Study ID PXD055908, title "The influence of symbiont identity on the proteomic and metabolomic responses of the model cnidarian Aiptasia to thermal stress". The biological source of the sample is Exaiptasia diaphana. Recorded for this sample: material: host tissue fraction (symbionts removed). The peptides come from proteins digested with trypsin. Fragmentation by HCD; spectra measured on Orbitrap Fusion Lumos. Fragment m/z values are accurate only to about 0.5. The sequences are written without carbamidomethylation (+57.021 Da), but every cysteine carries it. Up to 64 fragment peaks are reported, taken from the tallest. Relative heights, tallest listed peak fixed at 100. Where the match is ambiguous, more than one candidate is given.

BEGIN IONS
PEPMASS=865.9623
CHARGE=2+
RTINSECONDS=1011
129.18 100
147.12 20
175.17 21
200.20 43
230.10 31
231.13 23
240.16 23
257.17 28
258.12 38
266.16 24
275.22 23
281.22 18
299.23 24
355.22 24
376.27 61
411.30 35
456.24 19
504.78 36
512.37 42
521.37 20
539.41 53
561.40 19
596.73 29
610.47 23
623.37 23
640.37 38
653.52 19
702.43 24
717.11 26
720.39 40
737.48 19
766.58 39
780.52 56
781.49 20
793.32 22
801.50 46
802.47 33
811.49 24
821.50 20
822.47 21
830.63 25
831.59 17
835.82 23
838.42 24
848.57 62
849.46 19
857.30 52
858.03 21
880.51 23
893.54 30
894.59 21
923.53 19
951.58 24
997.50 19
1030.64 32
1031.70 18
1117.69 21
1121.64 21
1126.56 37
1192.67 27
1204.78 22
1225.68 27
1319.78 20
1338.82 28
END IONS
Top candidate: AKVNNSSHLGLAYTQK - 0.99
PTMs: none | Chemical formula: C75H123N23O24 | Calculated mass: 1729.9111 Da | Precursor error: -0.6 ppm | Intensity explained: 53% | Cleavages seen: 14 of 15 | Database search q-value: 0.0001 | Protein: Voltage-dependent anion-selective channel protein 2 (A0A913WQV4) | Position in protein: 236-251 | Observed mass: 1729.910 Da | Order taken from the database: none
What each peak is: 129.18 (y1-H2O) | 147.12 (y1) | 200.20 (b2) | 257.17 (y2-H2O) | 275.22 (y2) | 281.22 (b3-H2O) | 299.23 (b3) | 376.27 (y3) | 504.78 (b10++) | 521.37 (y4-H2O) | 539.41 (y4) | 561.40 (b11++) | 610.47 (y5) | 717.11 (y13++) | 766.58 (y14++) | 780.52 (y7) | 781.49 (y7 isotope) | 821.50 (b8-NH3 or y15-H2O++) | 830.63 (y15++) | 838.42 (b8) | 857.30 (parent-H2O++) | 893.54 (y8) | 894.59 (y8 isotope) | 923.53 (a9) | 951.58 (b9) | 1030.64 (y9) | 1031.70 (y9 isotope) | 1117.69 (y10) | 1121.64 (b11) | 1192.67 (b12) | 1204.78 (y11) | 1338.82 (b13-NH3)